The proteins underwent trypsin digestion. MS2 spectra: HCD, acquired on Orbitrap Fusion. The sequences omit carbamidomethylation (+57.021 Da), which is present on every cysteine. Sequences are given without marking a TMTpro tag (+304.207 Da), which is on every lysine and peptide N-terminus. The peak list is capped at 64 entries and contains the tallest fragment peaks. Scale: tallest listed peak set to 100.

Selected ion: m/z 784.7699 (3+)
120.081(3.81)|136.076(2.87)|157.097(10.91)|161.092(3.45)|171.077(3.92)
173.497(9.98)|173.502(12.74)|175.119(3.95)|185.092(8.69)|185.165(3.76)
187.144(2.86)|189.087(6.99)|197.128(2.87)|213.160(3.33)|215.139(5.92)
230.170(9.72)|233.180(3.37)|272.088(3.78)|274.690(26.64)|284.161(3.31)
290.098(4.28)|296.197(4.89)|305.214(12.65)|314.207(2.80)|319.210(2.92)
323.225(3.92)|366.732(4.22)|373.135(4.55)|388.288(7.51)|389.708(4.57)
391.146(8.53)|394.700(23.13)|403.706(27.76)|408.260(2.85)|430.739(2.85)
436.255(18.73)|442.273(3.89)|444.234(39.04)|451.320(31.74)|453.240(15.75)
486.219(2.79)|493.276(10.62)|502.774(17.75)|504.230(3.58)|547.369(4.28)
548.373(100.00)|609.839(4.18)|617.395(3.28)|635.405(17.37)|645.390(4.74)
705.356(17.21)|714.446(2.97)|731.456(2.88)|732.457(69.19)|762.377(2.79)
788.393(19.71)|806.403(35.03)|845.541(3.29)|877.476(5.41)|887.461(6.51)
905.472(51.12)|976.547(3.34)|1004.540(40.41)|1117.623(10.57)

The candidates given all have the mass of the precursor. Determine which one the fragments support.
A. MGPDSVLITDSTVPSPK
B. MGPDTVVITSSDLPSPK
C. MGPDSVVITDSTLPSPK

(B)
The matched b and y ions number 11 for A, 14 for B and 10 for C.

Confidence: 99%
Labelled peaks: y1 = 451.320, y2 = 548.373, y2^2+ = 274.690, y3 = 635.405, y4 = 732.457, y4^2+ = 366.732, y5 = 845.541, b1 = 436.255, b2 = 493.276, b4 = 705.356, b5 = 806.403, b6 = 905.472, b7 = 1004.540, b8 = 1117.623, y3-H2O = 617.395, y4-H2O = 714.446, b5-H2O = 788.393, b6-H2O = 887.461, a1 = 408.260, a6 = 877.476, a7 = 976.547, internal PS-CO = 157.097, internal TS-CO = 161.092, internal TS-H2O = 171.077, internal PS = 185.092, internal VI-CO = 185.165, internal IT-CO = 187.144, internal TS = 189.087, internal IT-H2O = 197.128, internal VI = 213.160, internal IT = 215.139, internal SSD-H2O = 272.088, internal SSD = 290.098, internal VIT-H2O = 296.197, internal VIT = 314.207, internal TSSD = 391.146, tag ion = 305.214